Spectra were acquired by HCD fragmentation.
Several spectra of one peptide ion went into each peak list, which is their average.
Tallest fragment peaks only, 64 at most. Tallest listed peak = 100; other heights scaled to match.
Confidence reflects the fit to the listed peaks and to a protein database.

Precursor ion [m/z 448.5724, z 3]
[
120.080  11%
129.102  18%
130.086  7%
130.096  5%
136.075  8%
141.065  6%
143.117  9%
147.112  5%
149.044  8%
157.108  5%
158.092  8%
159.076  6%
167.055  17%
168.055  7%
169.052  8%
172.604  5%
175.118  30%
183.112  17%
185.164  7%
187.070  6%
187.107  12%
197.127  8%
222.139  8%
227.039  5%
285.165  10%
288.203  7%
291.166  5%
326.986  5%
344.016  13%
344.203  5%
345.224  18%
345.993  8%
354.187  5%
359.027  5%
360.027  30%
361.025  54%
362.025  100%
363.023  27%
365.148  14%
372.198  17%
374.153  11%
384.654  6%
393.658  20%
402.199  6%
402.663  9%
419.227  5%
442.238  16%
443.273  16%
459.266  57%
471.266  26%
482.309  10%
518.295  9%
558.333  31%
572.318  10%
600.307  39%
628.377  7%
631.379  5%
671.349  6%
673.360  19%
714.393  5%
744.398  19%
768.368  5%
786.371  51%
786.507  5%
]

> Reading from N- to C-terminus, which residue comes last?
R = arginine.

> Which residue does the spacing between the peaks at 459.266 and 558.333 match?
The spacing of 99.067 matches valine (V), whose residue mass is 99.068.

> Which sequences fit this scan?
RQSVEADVNGLR (confidence 0.99)

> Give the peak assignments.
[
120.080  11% none
129.102  18% none
130.086  7% none
130.096  5% none
136.075  8% none
141.065  6% none
143.117  9% none
147.112  5% none
149.044  8% none
157.108  5% y1-H2O
158.092  8% y1-NH3
159.076  6% none
167.055  17% none
168.055  7% none
169.052  8% none
172.604  5% none
175.118  30% y1
183.112  17% none
185.164  7% none
187.070  6% none
187.107  12% none
197.127  8% none
222.139  8% none
227.039  5% none
285.165  10% b2
288.203  7% y2
291.166  5% none
326.986  5% none
344.016  13% none
344.203  5% a3
345.224  18% y3
345.993  8% none
354.187  5% b3-H2O
359.027  5% none
360.027  30% none
361.025  54% none
362.025  100% none
363.023  27% none
365.148  14% none
372.198  17% b3
374.153  11% none
384.654  6% none
393.658  20% none
402.199  6% none
402.663  9% none
419.227  5% none
442.238  16% y4-NH3
443.273  16% a4
459.266  57% y4
471.266  26% b4
482.309  10% none
518.295  9% none
558.333  31% y5
572.318  10% a5
600.307  39% b5
628.377  7% none
631.379  5% none
671.349  6% b6
673.360  19% y6
714.393  5% none
744.398  19% y7
768.368  5% b7-H2O
786.371  51% b7
786.507  5% none
]